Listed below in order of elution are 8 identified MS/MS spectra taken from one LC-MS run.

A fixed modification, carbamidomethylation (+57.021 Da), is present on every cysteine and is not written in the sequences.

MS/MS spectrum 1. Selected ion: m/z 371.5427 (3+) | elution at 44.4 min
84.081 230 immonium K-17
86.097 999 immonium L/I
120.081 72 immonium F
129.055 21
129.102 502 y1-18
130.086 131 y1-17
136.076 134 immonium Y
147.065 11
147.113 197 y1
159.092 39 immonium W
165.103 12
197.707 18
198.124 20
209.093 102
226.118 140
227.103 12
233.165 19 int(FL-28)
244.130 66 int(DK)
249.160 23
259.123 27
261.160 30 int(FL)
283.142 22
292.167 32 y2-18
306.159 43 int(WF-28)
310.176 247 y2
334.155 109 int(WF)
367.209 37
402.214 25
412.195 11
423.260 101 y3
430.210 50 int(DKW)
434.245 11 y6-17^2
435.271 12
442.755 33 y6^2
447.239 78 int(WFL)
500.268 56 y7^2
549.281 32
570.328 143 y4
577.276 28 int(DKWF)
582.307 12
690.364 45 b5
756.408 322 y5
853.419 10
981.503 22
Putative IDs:
1. IDKWFLYK [99%]
Error: -0.3 ppm; From protein: Carbamoyl phosphate synthase arginine-specific large chain, mitochondrial (SMACR_04331, A0A8S9A1H8)

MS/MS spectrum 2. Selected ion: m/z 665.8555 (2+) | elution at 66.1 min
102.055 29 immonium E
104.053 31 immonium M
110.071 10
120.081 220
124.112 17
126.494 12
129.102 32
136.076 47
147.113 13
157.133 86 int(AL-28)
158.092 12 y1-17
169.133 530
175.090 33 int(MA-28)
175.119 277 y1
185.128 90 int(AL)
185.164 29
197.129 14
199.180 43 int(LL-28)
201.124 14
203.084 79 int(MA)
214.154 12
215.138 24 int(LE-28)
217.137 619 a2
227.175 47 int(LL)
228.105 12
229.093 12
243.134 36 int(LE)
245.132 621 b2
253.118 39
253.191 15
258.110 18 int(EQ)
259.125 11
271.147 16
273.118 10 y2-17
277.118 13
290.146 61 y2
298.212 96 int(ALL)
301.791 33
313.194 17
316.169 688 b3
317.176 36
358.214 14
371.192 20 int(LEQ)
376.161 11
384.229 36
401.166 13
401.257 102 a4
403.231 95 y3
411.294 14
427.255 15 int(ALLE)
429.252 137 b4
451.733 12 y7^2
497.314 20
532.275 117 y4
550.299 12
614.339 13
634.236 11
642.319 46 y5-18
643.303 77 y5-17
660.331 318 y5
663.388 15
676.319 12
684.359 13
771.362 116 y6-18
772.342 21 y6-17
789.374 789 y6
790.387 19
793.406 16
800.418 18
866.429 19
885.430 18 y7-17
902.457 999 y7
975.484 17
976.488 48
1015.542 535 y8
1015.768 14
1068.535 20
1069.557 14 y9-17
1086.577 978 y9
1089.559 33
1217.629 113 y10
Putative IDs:
1. LMALLEQELDR [99%]
Error: +0.2 ppm; From protein: Uncharacterized protein (SMACR_08540, A0A8S8ZXQ4)

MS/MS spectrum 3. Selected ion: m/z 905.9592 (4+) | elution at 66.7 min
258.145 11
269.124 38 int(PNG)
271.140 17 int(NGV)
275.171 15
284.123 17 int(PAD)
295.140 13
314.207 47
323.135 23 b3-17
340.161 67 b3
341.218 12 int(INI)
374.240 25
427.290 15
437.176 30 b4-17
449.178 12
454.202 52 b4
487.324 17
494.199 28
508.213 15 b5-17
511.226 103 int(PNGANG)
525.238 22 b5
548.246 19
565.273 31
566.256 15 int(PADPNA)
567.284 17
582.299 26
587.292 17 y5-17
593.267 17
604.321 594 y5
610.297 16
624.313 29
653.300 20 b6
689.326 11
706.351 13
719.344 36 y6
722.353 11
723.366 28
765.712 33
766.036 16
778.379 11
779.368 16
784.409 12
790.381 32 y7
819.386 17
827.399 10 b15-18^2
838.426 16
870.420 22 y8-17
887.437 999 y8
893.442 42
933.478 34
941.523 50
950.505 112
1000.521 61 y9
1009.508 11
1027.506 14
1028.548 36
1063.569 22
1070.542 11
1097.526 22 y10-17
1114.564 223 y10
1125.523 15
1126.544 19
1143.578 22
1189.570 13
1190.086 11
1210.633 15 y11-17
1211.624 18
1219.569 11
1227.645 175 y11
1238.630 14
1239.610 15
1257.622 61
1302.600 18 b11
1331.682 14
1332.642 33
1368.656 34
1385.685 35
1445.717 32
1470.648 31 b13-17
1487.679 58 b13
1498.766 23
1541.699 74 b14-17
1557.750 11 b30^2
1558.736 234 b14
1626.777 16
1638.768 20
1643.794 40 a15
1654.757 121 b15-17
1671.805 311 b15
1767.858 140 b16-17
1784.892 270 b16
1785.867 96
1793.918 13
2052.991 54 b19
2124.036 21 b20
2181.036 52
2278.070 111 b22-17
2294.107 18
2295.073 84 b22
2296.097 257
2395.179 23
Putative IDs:
1. NPQNAQQQQQHNAAILPNGANGVINIPADPNAFR [99%]
Error: +2.3 ppm; From protein: Uncharacterized protein (SMACR_06714, A0A8S8ZWE7)
Likely interfering peptide: SLLLQNDSPNGWIVQK (2+, m/z 906.49): y2 at 275.171, b3 at 314.207, y3 at 374.240, b4 at 427.290, y4 at 487.324, y8 at 941.523, y9 at 1028.548, y10 at 1143.578, y11 at 1257.622, y12 at 1385.685, y13 at 1498.766

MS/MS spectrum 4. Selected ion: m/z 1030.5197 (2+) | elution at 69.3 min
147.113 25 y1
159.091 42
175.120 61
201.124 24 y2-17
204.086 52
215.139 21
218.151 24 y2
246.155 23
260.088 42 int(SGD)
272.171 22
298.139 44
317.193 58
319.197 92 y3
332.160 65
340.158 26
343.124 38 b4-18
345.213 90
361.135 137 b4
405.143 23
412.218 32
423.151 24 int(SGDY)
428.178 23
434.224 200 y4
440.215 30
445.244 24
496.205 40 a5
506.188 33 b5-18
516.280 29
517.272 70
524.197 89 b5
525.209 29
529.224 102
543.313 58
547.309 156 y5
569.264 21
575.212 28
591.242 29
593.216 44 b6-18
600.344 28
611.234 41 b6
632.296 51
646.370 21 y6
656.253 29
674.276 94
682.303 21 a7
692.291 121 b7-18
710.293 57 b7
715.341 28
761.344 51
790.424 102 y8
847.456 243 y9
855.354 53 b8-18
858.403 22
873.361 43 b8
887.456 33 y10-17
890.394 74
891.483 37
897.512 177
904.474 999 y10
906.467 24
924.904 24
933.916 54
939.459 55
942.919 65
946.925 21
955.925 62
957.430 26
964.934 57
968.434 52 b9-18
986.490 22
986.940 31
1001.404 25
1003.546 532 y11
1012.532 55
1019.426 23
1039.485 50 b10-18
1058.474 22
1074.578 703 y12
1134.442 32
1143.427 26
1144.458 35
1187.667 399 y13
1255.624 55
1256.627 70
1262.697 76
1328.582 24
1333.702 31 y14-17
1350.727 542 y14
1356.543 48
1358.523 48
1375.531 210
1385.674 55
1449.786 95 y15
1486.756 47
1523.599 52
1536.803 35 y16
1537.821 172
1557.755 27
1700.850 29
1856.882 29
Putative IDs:
1. TSGDYSVYLAVGGGSVIDTAK [90%]
Error: +6.7 ppm; From protein: hydroxyacid-oxoacid transhydrogenase (SMACR_00662, A0A8S8ZY61)

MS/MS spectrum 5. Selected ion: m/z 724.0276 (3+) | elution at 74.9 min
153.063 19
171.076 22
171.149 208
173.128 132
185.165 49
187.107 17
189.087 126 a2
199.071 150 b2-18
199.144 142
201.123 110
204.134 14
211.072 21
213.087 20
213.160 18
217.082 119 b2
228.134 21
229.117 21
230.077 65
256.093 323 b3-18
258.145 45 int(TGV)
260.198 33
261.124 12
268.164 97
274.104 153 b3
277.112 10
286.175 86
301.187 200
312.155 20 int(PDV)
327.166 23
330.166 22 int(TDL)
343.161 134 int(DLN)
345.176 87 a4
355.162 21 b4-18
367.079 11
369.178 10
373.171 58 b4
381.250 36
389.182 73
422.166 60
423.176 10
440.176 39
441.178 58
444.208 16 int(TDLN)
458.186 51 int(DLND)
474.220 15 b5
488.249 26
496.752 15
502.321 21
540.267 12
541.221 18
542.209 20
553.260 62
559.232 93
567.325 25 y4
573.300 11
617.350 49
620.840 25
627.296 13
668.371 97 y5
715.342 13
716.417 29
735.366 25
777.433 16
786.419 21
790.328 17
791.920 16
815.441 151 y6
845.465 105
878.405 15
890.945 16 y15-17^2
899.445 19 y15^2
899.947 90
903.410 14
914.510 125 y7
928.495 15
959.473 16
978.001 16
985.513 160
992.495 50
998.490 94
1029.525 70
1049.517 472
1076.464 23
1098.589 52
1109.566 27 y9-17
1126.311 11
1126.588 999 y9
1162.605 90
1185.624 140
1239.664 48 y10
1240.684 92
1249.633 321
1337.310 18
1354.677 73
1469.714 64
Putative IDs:
1. DTGVTDLNDLPDVFTTYRK [99%]
Error: +0.9 ppm; From protein: Cryptochrome DASH (SMACR_01274, A0A8S8ZWB4)
Likely interfering peptide: VVSIGM[Oxidation]EVDELLK (2+, m/z 724.39): b2 at 199.144, y2 at 260.198, b3 at 286.175, y4 at 502.321, y5 at 617.350, y6 at 716.417, y7 at 845.465, y8 at 992.495, y9 at 1049.517, y10 at 1162.605, y11 at 1249.633

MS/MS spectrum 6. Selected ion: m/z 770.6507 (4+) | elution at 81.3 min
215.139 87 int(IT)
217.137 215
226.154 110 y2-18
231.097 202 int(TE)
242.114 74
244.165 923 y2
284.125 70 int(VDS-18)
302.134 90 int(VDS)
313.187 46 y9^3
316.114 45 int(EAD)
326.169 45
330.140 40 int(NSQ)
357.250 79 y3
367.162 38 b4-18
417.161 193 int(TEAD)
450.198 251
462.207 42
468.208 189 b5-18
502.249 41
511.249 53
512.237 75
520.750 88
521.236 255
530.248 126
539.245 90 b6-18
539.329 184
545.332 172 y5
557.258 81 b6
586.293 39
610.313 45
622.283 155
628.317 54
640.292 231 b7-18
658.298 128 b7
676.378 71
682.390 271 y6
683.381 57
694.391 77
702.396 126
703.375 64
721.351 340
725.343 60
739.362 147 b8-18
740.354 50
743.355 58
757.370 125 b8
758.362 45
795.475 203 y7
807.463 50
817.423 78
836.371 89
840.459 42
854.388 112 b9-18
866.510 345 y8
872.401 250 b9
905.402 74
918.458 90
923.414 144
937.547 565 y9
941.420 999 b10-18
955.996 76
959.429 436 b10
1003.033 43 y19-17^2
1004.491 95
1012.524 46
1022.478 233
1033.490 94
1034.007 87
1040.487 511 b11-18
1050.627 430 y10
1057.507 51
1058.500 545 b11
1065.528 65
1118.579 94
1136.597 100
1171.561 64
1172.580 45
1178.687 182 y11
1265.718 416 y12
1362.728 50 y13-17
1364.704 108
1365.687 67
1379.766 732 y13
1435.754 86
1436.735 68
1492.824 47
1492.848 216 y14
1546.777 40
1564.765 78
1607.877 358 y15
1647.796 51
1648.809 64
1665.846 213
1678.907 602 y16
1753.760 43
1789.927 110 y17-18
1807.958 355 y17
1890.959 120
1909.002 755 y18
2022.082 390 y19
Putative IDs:
1. EPTGTATVDSVITEADINSQLAALHSTIPK [90%]
2. PETGTATVDSVITEADINSQLAALHSTIPK [10%]
The peaks leave doubt about the order of one residue pair.
Error: +0.5 ppm; From protein: Tryptophan synthase (SMACR_08139, A0A8S8ZDN7)

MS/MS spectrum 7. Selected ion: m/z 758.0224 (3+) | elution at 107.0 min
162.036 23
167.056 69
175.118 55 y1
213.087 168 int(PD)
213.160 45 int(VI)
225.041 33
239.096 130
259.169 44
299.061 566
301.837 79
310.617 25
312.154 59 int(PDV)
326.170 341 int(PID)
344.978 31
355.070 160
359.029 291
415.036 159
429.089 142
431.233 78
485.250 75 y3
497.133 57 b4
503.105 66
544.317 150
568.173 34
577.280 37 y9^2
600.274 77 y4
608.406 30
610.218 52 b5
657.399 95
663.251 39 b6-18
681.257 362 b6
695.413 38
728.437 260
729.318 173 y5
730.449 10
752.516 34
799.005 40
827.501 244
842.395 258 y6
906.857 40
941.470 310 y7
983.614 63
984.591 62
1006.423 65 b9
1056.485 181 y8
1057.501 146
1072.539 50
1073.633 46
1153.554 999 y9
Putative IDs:
1. M[Oxidation]M[Oxidation]SDIAPIDLPDVIEDFYR [99%]
Error: +0.6 ppm; From protein: Importin N-terminal domain-containing protein (SMACR_00993, A0A8S8ZHG6)
Likely interfering peptide: LAGVSGTSASAPAFAGVVALLNAAR (3+, m/z 757.75): y4 at 431.233, y5 at 544.317, y6 at 657.399, y7 at 728.437

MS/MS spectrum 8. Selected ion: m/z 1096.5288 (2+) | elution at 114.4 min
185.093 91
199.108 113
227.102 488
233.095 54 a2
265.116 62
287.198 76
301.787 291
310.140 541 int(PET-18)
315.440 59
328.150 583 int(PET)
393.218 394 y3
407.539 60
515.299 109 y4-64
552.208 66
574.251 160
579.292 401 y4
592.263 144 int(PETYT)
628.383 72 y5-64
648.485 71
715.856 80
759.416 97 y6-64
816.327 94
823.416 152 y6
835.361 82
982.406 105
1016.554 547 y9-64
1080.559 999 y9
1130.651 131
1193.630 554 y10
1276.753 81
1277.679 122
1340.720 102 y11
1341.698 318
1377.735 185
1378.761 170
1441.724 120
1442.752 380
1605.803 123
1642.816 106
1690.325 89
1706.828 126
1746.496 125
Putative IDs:
1. EMPETYTFLGSLMLWM[Oxidation]VK [90%]
Error: +1.2 ppm; From protein: NmrA-like domain-containing protein (SMACR_05656, A0A8S8ZG92)

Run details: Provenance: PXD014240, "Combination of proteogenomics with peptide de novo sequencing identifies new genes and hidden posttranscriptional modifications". The sample was sourced from Sordaria macrospora. Sample details: strain: R19027 (wild type); genotype: wild type; genome: PRJNA391581; material: mycelium; time: 7 days; medium: BMM liquid medium; method: trypsin digestion, pH 8. The proteins were cleaved with trypsin.